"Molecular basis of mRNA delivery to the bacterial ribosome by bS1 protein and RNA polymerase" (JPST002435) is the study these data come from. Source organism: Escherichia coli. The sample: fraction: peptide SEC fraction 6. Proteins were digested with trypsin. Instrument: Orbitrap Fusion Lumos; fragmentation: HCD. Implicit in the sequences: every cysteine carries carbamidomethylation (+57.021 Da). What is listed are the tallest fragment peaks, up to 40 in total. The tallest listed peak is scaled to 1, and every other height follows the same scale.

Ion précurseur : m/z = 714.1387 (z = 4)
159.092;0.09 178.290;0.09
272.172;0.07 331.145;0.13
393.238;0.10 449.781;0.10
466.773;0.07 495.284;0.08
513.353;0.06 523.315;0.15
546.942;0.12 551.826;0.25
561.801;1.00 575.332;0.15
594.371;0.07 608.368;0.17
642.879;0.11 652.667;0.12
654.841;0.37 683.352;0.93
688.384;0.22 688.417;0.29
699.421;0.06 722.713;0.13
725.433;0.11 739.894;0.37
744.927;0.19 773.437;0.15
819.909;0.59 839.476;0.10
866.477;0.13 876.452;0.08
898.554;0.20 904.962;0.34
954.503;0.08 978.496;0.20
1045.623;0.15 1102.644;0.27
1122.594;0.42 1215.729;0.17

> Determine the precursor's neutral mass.
Applying (m/z − 1.00728) × 4 yields 2852.526 Da.

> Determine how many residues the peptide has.
Residue count: 25.

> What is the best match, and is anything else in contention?
LPQHVLPLFGLCLGWPADNPDLKPR [fairly high]

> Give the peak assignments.
272.172 [y2], 513.353 [y4], 725.433 [y6], 839.476 [y7], 954.503 [y8], 1122.594 [y10], 561.801 [y10^2+], 654.841 [y11^2+], 683.352 [y12^2+], 739.894 [y13^2+], 819.909 [y14^2+], 546.942 [y14^3+], 876.452 [y15^2+], 904.962 [y16^2+], 978.496 [y17^2+], 652.667 [y17^3+], 722.713 [y19^3+], 575.332 [b5], 688.417 [b6], 393.238 [b7^2+], 898.554 [b8], 449.781 [b8^2+], 1045.623 [b9], 523.315 [b9^2+], 1102.644 [b10], 551.826 [b10^2+], 1215.729 [b11], 608.368 [b11^2+], 688.384 [b12^2+], 744.927 [b13^2+], 773.437 [b14^2+], 866.477 [b15^2+], 331.145 [GLC internal], 159.092 [imm. W]

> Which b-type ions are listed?
b5, b6, b7, b8, b9, b10, b11, b12, b13, b14 and b15.

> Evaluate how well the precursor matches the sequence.
The error is +3.4 ppm, given a calculated m/z of 714.1363.

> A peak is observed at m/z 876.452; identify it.
At m/z 876.452 the ion is y15^2+, which denotes the last 15 residues (LCLGWPADNPDLKPR), charge 2+.